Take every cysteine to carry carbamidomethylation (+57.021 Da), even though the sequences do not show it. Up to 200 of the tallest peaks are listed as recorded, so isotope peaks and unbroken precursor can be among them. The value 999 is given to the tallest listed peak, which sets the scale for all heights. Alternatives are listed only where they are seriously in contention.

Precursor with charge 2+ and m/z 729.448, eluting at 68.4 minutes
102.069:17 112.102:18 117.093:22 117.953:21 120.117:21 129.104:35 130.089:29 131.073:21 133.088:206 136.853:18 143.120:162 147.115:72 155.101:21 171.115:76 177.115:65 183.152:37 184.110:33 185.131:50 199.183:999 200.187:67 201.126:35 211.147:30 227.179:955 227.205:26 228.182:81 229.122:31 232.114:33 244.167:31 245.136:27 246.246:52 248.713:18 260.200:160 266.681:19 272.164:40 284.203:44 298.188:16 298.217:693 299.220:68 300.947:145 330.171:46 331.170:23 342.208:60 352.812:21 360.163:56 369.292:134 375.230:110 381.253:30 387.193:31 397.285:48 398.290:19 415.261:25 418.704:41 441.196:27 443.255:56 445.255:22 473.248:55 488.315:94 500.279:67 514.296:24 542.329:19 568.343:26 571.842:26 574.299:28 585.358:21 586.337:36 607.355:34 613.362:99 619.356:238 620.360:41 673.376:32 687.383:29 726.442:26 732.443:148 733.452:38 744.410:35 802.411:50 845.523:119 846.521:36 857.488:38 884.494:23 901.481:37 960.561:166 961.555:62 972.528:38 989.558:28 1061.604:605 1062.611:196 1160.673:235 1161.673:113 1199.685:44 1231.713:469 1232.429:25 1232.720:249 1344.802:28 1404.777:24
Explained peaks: 129.104: y1-H2O; 130.089: y1-NH3; 143.120: internal AV-CO; 147.115: y1; 171.115: internal AV; 185.131: internal LA; 199.183: a2; 200.187: a2 13C; 201.126: internal VT; 227.179: b2; 228.182: b2 13C; 229.122: internal DL; 245.136: internal IM; 260.200: y2; 272.164: internal AVT; 284.203: internal LAV; 298.217: b3; 299.220: b3 13C; 330.171: internal TDL; 342.208: internal DLI; 360.163: internal MLD; 369.292: a4; 375.230: y3; 387.193: internal AVTD; 397.285: b4; 398.290: b4 13C; 443.255: internal TDLI; 473.248: internal DLIM; 488.315: y4; 571.842: y10-H2O++; 607.355: y11-H2O++; 613.362: b6; 619.356: y5; 620.360: y5 13C; 726.442: b7; 732.443: y6; 733.452: y6 13C; 845.523: y7; 846.521: y7 13C; 960.561: y8; 1061.604: y9; 1062.611: y9 13C; 1160.673: y10; 1161.673: y10 13C; 1231.713: y11; 1232.720: y11 13C; 1344.802: y12
Plausible peptides:
  LLAVTDLIMLDIK (99%)
PTMs: none
Chemical formula: C67H120N14O19S
Theoretical neutral mass: 1456.8575 Da
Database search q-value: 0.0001
Measured neutral mass: 1456.881 Da
Order not fixed by the main ion series: none

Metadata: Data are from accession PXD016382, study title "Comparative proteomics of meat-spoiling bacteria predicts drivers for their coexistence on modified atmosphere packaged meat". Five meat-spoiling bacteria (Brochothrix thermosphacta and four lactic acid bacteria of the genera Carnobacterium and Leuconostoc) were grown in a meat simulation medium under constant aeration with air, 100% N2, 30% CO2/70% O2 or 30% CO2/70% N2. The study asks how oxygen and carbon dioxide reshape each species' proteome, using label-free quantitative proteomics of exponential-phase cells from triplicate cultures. The sample: material: bacterial cells; medium: meat simulation medium; time: exponential growth phase. Proteolytic enzyme: trypsin. The spectra come from Q Exactive HF-X, and fragmentation was by HCD.